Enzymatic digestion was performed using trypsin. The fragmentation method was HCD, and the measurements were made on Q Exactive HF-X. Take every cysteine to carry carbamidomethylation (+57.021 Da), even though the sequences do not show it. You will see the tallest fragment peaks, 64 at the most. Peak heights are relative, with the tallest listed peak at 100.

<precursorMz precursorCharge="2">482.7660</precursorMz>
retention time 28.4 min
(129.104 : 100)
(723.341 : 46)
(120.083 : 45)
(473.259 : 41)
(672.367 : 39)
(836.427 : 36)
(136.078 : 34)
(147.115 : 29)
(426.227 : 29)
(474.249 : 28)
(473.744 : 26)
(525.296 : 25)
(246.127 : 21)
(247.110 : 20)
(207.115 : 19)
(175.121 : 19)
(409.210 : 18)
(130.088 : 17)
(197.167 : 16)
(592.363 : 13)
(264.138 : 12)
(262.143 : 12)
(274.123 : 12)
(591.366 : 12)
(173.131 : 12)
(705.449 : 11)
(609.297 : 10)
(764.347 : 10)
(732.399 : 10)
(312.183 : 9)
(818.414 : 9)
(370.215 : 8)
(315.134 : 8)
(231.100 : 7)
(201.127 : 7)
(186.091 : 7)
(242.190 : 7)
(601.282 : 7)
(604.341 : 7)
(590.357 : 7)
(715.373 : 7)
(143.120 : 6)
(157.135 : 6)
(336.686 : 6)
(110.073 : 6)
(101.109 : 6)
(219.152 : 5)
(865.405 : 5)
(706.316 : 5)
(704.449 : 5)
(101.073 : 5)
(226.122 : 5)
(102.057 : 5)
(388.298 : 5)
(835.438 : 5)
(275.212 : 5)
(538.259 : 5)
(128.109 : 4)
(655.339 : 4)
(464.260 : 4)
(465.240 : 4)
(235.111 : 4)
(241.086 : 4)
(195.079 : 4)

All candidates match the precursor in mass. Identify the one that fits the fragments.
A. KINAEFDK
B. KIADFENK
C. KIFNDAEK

Best fit: A
Match counts for b and y ions: 9 for A, 5 for B and 5 for C.

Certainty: 0.99
Assigned peaks: {"y(1)-H2O": 129.104, "y(6)": 723.341, "Imm-F": 120.083, "y(7)": 836.427, "y(1)": 147.115, "parent-NH3++": 474.249, "y(3)": 409.210, "y(1)-NH3": 130.088, "y(2)": 262.143, "y(5)": 609.297, "b(7)": 818.414, "int. NAE": 315.134, "b(2)": 242.190, "a(1)": 101.109, "y(6)-NH3": 706.316, "Imm-E": 102.057, "y(4)": 538.259}